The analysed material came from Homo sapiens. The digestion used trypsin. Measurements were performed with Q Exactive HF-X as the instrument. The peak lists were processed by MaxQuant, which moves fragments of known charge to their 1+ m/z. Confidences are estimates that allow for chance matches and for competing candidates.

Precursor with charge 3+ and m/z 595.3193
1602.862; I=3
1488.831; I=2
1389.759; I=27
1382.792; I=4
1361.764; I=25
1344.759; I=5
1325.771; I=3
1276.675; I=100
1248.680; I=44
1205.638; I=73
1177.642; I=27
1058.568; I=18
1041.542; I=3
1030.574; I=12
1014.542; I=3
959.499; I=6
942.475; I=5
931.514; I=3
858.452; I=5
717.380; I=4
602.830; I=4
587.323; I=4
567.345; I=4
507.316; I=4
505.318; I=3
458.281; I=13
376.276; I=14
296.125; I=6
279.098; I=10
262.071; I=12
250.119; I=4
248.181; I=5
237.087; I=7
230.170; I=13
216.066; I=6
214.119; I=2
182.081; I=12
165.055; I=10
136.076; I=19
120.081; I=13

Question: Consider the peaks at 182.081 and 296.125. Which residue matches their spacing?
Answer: The interval measures 114.044 and matches asparagine (N), residue mass 114.043.

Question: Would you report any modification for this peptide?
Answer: Yes, a TMT 6/10/11-plex tag on the N-terminus.

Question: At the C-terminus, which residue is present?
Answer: Y (tyrosine).

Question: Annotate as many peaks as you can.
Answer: y1 = 182.081 | y2 = 296.125 | b3 = 587.323 | b5 = 858.452 | b6 = 959.499 | b7 = 1058.568 | b8 = 1205.638 | b9 = 1276.675 | b10 = 1389.759 | b11 = 1488.831 | b12 = 1602.862 | y2-NH3 = 279.098 | b6-NH3 = 942.475 | a7 = 1030.574 | a8 = 1177.642 | a9 = 1248.680 | a10 = 1361.764 | internal VN = 214.119 | imm. F = 120.081 | imm. Y = 136.076 | whole tag = 230.170

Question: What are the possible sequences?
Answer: [TMT6plex]-ELDRDTVFALVNY
Match probability: 99%

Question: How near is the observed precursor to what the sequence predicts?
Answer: The calculated m/z is 595.3191, so the error is +0.3 ppm.

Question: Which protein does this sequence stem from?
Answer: Alpha-1-antitrypsin (SERPINA1, P01009), residues 199 to 211.